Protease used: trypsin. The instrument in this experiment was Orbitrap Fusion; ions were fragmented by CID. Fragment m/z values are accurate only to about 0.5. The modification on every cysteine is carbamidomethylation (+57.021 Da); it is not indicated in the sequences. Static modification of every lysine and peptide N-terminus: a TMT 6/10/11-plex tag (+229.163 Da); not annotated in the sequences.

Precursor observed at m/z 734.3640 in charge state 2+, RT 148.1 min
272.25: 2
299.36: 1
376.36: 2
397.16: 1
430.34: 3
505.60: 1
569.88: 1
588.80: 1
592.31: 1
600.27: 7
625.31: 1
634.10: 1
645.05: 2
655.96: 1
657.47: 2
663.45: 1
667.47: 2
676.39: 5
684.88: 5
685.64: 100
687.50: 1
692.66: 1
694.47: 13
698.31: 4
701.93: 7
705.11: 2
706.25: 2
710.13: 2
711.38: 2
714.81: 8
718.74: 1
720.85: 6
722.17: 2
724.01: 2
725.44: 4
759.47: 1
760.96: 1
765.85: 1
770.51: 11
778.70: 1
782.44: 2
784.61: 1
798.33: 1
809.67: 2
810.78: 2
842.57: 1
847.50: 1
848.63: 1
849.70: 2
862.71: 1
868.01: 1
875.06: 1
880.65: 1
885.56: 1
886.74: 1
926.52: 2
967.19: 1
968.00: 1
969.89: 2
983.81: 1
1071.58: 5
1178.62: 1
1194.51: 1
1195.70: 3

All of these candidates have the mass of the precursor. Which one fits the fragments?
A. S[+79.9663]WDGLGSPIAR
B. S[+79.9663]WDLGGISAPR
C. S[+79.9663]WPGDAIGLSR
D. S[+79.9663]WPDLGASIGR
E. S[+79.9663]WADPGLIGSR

S[+79.9663]WDLGGISAPR (B).

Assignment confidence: 0.99
Peak assignments:
| m/z | ion |
|---|---|
| 430.34 | y4 |
| 600.27 | b3-H3PO4 |
| 685.64 | prec-H3PO4++ |
| 698.31 | b3 |
| 725.44 | prec-H2O++ |
| 770.51 | y8 |
| 1071.58 | y10 |
| 1195.70 | b10-H3PO4 |